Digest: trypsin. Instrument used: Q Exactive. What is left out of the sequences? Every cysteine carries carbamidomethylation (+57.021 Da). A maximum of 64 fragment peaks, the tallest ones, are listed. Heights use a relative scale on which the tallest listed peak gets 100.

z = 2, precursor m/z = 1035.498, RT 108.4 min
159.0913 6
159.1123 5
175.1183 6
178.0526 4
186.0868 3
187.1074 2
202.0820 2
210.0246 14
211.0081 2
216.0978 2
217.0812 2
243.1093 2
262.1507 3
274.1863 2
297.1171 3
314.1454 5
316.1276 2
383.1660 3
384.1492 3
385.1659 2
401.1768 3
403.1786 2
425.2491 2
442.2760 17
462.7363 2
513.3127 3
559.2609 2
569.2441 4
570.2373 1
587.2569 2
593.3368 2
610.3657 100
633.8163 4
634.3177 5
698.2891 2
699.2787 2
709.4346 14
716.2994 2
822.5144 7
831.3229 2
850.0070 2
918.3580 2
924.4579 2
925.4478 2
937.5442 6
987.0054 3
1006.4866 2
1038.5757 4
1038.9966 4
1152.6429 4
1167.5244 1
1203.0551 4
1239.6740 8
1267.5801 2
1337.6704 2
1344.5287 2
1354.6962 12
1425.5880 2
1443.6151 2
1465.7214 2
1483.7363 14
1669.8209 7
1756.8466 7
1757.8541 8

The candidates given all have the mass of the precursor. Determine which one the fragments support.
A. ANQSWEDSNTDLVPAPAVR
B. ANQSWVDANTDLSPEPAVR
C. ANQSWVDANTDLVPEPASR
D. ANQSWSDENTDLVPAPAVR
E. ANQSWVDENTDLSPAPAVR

ANQSWEDSNTDLVPAPAVR, option A. Matched b and y ions: 21 for A, 10 for B, 9 for C, 18 for D and 12 for E.

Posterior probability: 99%
What each peak is:
610.3657 y6
442.2760 y4
1483.7363 y14
709.4346 y7
1354.6962 y13
1757.8541 y16 isotope
1239.6740 y12
1669.8209 y15
822.5144 y8
1756.8466 y16
937.5442 y9
175.1183 y1
159.0913 imm. W
314.1454 b3
1152.6429 y11
569.2441 b5-H2O
401.1768 b4
186.0868 b2
513.3127 y5
383.1660 b4-H2O
384.1492 b4-NH3
297.1171 b3-NH3
243.1093 internal-NQ
1465.7214 y14-H2O
216.0978 internal-QS
425.2491 y4-NH3
559.2609 a5
587.2569 b5
698.2891 b6-H2O
699.2787 b6-NH3
1344.5287 b12-NH3
316.1276 internal-WE
593.3368 y6-NH3
202.0820 internal-SN
831.3229 b7
716.2994 b6
217.0812 internal-TD
274.1863 y2
918.3580 b8
1337.6704 y13-NH3